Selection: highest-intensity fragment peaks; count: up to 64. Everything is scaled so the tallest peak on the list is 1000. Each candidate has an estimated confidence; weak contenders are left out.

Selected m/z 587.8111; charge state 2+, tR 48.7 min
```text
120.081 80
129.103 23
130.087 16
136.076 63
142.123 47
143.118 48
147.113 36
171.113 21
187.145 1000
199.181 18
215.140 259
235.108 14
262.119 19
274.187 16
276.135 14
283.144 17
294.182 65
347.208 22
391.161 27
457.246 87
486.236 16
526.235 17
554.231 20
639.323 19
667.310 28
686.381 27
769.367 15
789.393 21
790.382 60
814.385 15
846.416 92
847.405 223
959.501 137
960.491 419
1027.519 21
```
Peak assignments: y(1) +K (147.113); y(2) +F (294.182); y(3) +Y (457.246); y(6) +GFQ(+0.98) (790.382); y(7) +G (847.405); y(8) +L (960.491); b(2) +TI (215.140); y(1)-H2O (129.103); y(1)-NH3 (130.087); a(2) (187.145); int(LG-CO) (143.118); int(LG) (171.113); int(GGF) (262.119); int(GGFQ(+0.98)) (391.161); imm(F) (120.081); imm(Y) (136.076)
Candidates:
  TILGGFQ(+0.98)YFK (99%)
Elemental formula: C58H83N11O15
Mass error: +0.5 ppm
Explained intensity: 81%
Cleavages seen: 6 of 9
Protein's organism: Homo sapiens
Neutral mass: 1173.608 Da

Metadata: organism=Homo sapiens. Digest: trypsin. How were the ions fragmented? By HCD.